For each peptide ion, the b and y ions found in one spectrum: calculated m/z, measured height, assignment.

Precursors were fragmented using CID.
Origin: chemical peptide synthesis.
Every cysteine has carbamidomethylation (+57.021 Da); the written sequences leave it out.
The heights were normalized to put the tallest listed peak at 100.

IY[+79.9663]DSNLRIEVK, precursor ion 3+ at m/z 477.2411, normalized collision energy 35
147.113 | 7 <y1+>
246.181 | 39 <y2+>
322.708 | 1 <y5++>
357.121 | 21 <b2+>
375.224 | 2 <y3+>
379.250 | 1 <y6++>
436.272 | 3 <y7++>
471.708 | 15 <b7++>
472.148 | 7 <b3+>
479.788 | 2 <y8++>
488.308 | 3 <y4+>
528.250 | 10 <b8++>
537.301 | 38 <y9++>
559.180 | 3 <b4+>
592.771 | 82 <b9++>
642.305 | 14 <b10++>
644.409 | 2 <y5+>
658.816 | 100 <y10++>
673.223 | 4 <b5+>
786.307 | 2 <b6+>
942.408 | 6 <b7+>
1055.492 | 2 <b8+>
1184.535 | 2 <b9+>

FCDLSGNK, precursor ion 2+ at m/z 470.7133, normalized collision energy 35
308.106 | 29 <b2+>
318.177 | 6 <y3+>
405.209 | 16 <y4+>
423.133 | 14 <b3+>
518.293 | 13 <y5+>
536.217 | 5 <b4+>
623.249 | 3 <b5+>
633.320 | 100 <y6+>
793.351 | 18 <y7+>
794.314 | 8 <b7+>

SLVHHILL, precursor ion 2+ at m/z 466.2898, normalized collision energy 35
201.123 | 6 <b2+>
245.186 | 11 <y2+>
300.192 | 2 <b3+>
344.200 | 16 <b6++>
366.232 | 12 <y6++>
400.742 | 100 <b7++>
422.774 | 1 <y7++>
437.251 | 4 <b4+>
495.329 | 3 <y4+>
574.310 | 6 <b5+>
632.388 | 8 <y5+>
687.394 | 30 <b6+>
731.456 | 10 <y6+>
800.478 | 8 <b7+>